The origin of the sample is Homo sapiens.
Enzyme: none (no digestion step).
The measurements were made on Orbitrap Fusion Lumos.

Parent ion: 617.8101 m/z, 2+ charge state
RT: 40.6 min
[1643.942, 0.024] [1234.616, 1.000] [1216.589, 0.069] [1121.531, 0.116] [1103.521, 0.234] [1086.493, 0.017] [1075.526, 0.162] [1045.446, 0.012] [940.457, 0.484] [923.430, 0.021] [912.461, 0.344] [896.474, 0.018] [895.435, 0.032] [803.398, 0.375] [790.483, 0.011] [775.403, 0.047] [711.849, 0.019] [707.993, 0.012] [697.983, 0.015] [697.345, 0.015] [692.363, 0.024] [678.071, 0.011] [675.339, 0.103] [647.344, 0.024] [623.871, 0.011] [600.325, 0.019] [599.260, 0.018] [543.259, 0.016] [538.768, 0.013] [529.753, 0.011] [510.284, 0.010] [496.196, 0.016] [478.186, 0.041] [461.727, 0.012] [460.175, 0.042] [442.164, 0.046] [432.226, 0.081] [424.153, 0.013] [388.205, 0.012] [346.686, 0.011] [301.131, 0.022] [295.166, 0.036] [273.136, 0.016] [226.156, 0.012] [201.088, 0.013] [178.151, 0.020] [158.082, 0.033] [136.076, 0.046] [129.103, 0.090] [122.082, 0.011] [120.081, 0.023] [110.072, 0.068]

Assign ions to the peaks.
H immonium (110.072), F immonium (120.081), Y immonium (136.076), y2 (295.166), y3 (432.226), b7-18(2+) (461.727), y4-17 (543.259), a5 (647.344), b5 (675.339), y5 (697.345), a6 (775.403), b6 (803.398), a7 (912.461), b7-17 (923.430), b7 (940.457), a8 (1075.526), b8-17 (1086.493), b8 (1103.521), precursor (1234.616)

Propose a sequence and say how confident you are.
RSFFHQHYL
Conf.: 99%
Competing matches: none in contention